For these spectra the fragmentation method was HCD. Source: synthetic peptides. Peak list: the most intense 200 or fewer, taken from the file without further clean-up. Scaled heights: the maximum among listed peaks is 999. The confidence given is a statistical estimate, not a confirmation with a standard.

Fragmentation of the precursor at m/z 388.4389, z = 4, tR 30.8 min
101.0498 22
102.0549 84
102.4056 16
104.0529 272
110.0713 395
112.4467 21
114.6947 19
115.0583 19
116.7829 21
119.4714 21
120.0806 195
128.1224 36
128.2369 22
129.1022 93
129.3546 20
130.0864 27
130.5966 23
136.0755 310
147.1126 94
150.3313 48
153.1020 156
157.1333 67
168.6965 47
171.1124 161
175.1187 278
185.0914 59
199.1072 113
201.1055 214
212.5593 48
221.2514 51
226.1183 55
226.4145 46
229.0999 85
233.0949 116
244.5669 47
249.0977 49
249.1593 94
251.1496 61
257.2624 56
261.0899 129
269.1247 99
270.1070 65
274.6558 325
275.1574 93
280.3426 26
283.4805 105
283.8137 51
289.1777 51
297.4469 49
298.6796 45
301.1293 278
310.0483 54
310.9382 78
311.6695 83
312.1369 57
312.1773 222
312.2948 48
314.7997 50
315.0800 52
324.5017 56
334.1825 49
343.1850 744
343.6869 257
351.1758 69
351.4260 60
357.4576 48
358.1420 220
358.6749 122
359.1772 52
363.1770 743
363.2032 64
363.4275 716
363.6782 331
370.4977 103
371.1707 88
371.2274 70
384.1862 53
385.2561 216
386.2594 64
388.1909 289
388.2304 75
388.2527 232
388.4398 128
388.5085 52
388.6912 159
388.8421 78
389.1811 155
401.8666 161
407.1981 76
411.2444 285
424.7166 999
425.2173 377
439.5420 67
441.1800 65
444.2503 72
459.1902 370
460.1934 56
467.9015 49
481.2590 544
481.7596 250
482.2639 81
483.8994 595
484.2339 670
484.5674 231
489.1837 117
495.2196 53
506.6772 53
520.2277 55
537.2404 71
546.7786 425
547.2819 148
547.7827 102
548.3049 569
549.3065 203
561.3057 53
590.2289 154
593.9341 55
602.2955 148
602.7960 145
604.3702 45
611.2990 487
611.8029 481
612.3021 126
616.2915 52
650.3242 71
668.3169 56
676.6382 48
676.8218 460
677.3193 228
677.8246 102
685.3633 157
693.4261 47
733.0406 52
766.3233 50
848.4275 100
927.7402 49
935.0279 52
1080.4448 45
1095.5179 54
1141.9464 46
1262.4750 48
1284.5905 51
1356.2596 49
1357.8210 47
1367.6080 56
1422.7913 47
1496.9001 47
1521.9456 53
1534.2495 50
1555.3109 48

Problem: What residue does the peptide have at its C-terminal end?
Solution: That is arginine (R).

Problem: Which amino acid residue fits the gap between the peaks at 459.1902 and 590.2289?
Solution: Gap: 131.0387 | Match: methionine (M) | Residue mass: 131.0405

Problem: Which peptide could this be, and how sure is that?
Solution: TPMEMLYHHVHR (confidence 99%)

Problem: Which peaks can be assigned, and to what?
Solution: y1 at 175.1187, y2 at 312.1773, y3 at 411.2444, y4 at 548.3049, y4++ at 274.6558, y5 at 685.3633, y5++ at 343.1850, y6 at 848.4275, y6++ at 424.7166, y6+++ at 283.4805, y7++ at 481.2590, y8++ at 546.7786, y9++ at 611.2990, y10++ at 676.8218, y11+++ at 483.8994, y11++++ at 363.1770, b2 at 199.1072, b4 at 459.1902, b5 at 590.2289, y9-H2O++ at 602.2955, b3-H2O at 312.1369, b4-H2O at 441.1800, a2 at 171.1124, precursor-NH3++++ at 384.1862, precursor++++ at 388.4398, int PM-CO at 201.1055, int PM at 229.0999, int ME-CO at 233.0949, int ME at 261.0899, int YH at 301.1293, int PME at 358.1420, int PMEM at 489.1837, int EMLY at 537.2404, imm E at 102.0549, imm M at 104.0529, imm H at 110.0713, imm Y at 136.0755, y4++ isotope at 275.1574, y6+++ isotope at 283.8137, y5++ isotope at 343.6869, y11++++ isotope at 363.4275, y11++++ 2nd isotope at 363.6782, precursor++++ isotope at 388.6912, y6++ isotope at 425.2173, b4 isotope at 460.1934, y7++ isotope at 481.7596, y7++ 2nd isotope at 482.2639, y11+++ isotope at 484.2339, y11+++ 2nd isotope at 484.5674, y8++ isotope at 547.2819, y8++ 2nd isotope at 547.7827, y4 isotope at 549.3065, y9-H2O++ isotope at 602.7960, y9++ isotope at 611.8029, y9++ 2nd isotope at 612.3021, y10++ isotope at 677.3193, y10++ 2nd isotope at 677.8246